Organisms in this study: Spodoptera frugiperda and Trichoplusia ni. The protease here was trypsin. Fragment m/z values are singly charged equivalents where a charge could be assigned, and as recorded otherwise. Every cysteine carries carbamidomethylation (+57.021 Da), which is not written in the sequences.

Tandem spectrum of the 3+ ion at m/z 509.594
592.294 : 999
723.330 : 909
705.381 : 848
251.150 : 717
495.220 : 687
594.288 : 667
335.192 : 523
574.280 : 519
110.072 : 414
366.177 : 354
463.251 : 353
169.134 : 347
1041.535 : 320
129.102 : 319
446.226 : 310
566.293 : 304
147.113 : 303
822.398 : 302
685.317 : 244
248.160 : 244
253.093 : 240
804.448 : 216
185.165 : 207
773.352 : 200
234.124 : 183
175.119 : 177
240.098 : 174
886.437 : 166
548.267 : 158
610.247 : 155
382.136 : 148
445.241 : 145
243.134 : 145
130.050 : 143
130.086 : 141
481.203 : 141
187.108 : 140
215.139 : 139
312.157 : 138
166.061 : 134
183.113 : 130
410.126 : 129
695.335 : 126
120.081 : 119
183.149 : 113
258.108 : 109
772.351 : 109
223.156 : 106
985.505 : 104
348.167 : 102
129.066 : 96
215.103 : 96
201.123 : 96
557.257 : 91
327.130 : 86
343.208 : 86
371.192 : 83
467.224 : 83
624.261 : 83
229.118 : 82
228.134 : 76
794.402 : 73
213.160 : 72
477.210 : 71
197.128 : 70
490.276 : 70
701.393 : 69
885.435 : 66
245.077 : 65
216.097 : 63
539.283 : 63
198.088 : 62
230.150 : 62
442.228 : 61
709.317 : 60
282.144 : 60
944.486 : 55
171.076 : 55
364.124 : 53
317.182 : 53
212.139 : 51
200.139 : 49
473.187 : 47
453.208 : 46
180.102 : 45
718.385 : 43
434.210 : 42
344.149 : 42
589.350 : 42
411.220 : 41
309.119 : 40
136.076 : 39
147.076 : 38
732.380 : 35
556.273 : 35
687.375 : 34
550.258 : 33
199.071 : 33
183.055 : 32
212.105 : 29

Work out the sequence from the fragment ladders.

The precursor ion at m/z 509.594 carries charge 3+, so its neutral mass is 1525.760 Da.

y ions read from the C-terminal end; the starting point is water plus a proton (19.018):
y1 147.113: +128.095 = K
y2 248.160: +101.047 = T
y3 335.192: +87.032 = S
y4 463.251: +128.059 = Q
y5 592.294: +129.043 = E
y6 705.381: +113.087 = L/I
y7 804.448: +99.067 = V
Mass difference, last y ion to MH+: 722.32 = a gap that this step does not resolve

b ions read from the N-terminal end; the starting point is a proton (1.007):
b2 251.150: +250.143 = a gap that may be H + L/I (this step gives no order)
b3 366.177: +115.027 = D
b4 495.220: +129.043 = E
b5 594.288: +99.068 = V
b6 723.330: +129.042 = E
b7 822.398: +99.068 = V

So far the sequence reads [gap 250.143]DEVEVLEQSTK, with masses in place of the unread parts. L is written for L/I.

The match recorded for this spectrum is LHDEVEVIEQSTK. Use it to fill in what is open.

250.143: LH, 250.143 by calculation
Its calculated mass is 1525.762 Da, and the precursor gives 1525.760.

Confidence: 0.99
Assignments: 110.072 imm H; 129.102 y1-H2O+; 130.086 y1-NH3+; 147.113 y1+; 185.165 int VI-CO; 198.088 int QS-H2O; 201.123 int EV-CO; 213.160 int VI; 215.139 int IE-CO; 216.097 int QS; 223.156 a2+; 229.118 int EV; 230.150 y2-H2O+; 240.098 int EQ-H2O; 243.134 int IE; 245.077 int DE; 248.160 y2+; 251.150 b2+; 253.093 int HD; 258.108 int EQ; 317.182 y3-H2O+; 335.192 y3+; 348.167 b3-H2O+; 364.124 int HDE-H2O; 366.177 b3+; 371.192 int IEQ; 382.136 int HDE; 445.241 y4-H2O+; 446.226 y4-NH3+; 463.251 y4+; 467.224 a4+; 473.187 int DEVE; 477.210 b4-H2O+; 481.203 int HDEV; 495.220 b4+; 566.293 a5+; 574.280 y5-H2O+; 592.294 y5+; 594.288 b5+; 695.335 a6+; 705.381 y6+; 723.330 b6+; 794.402 a7+; 804.448 y7+; 822.398 b7+